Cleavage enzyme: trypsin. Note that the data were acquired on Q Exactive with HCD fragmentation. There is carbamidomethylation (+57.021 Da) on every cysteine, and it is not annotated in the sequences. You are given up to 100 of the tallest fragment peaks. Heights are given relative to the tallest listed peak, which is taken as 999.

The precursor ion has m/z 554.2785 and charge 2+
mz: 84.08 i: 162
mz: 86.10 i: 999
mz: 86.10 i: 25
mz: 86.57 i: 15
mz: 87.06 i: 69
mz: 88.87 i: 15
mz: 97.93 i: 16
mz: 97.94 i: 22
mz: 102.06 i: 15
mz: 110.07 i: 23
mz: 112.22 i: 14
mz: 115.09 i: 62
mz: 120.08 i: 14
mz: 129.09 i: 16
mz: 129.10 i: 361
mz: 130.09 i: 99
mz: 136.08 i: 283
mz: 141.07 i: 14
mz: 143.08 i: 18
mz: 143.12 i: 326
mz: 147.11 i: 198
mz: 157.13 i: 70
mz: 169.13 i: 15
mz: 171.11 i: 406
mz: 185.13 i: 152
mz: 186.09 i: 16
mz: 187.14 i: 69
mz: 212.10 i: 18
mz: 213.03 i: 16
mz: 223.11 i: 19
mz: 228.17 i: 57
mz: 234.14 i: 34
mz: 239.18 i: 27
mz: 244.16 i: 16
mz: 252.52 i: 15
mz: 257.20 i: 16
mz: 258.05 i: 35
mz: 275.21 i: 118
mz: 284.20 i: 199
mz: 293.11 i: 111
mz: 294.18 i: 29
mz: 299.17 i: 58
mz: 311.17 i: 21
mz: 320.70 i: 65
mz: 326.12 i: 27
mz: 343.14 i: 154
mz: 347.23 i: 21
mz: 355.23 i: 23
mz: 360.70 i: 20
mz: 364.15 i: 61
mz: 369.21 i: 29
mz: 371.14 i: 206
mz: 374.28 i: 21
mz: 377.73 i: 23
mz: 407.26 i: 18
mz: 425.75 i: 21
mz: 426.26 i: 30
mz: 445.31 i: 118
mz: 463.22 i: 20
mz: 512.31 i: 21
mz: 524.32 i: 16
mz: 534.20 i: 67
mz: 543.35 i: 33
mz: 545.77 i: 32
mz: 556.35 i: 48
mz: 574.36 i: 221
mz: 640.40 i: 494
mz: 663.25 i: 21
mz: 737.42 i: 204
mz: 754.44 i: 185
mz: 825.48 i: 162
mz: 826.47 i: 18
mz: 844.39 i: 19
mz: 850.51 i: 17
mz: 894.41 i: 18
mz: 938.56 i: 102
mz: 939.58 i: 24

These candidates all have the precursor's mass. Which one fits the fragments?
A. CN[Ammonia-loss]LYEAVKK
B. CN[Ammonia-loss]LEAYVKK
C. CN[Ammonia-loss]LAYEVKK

CN[Ammonia-loss]LYEAVKK (A). The b and y ion matches total 13 for A, 9 for B and 9 for C.

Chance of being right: 90%
Annotation: 86.10 [imm L/I]; 171.11 [AV internal]; 129.10 [y1-H2O+]; 143.12 [AV-CO internal]; 136.08 [imm Y]; 574.36 [y5+]; 371.14 [b3+]; 737.42 [y6+]; 147.11 [y1+]; 84.08 [imm K-NH3]; 343.14 [a3+]; 275.21 [y2+]; 445.31 [y4+]; 293.11 [YE internal]; 130.09 [y1-NH3+]; 534.20 [b4+]; 364.15 [YEA internal]; 228.17 [VK internal]; 556.35 [y5-H2O+]; 258.05 [b2+]; 545.77 [p-NH3++]; 369.21 [y6++]; 663.25 [b5+]; 425.75 [y7++]; 374.28 [y3+]; 463.22 [YEAV internal]; 360.70 [y6-NH3++]; 850.51 [y7+]; 257.20 [y2-H2O+]; 102.06 [imm E]